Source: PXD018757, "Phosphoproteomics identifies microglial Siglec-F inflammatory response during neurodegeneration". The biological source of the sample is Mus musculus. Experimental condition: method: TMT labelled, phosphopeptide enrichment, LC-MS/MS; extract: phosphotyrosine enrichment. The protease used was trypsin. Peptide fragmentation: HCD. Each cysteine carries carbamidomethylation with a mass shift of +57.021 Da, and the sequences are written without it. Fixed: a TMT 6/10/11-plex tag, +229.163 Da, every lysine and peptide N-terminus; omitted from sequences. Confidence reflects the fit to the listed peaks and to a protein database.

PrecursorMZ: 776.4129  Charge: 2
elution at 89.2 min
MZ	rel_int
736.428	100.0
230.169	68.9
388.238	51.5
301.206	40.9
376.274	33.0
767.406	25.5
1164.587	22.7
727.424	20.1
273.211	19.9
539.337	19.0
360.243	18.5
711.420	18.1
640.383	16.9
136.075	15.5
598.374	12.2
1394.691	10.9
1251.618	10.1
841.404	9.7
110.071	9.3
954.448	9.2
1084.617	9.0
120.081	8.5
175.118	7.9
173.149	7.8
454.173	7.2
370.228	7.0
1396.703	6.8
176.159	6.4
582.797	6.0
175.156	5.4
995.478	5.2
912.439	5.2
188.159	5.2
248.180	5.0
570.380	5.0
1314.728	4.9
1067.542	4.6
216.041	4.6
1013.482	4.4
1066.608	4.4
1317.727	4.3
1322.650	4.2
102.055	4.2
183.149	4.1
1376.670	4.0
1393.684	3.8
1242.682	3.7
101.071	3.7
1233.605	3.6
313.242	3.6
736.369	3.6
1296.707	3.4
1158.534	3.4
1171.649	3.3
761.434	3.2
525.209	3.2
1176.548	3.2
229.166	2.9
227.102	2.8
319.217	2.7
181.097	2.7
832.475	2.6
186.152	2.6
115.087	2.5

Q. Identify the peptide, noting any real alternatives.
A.
- ASPLY[Phospho]ATYK	99%

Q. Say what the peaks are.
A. [(136.08, "Y immonium"), (216.04, "Y(ph) immonium"), (230.17, "cleaved tag"), (273.21, "a1"), (301.21, "b1"), (360.24, "a2"), (370.23, "b2-H2O"), (376.27, "y1"), (388.24, "b2"), (454.17, "internal PLY[Phospho]"), (525.21, "internal PLY[Phospho]A"), (539.34, "y2"), (570.38, "a4"), (582.80, "y7^2"), (598.37, "b4"), (640.38, "y3"), (711.42, "y4"), (727.42, "prec-H3PO4^2"), (767.41, "prec-H2O^2"), (841.40, "b5"), (912.44, "b6"), (954.45, "y5"), (995.48, "b7-H2O"), (1013.48, "b7"), (1067.54, "y6"), (1158.53, "b8-H2O"), (1164.59, "y7"), (1176.55, "b8"), (1233.61, "y8-H2O"), (1251.62, "y8")]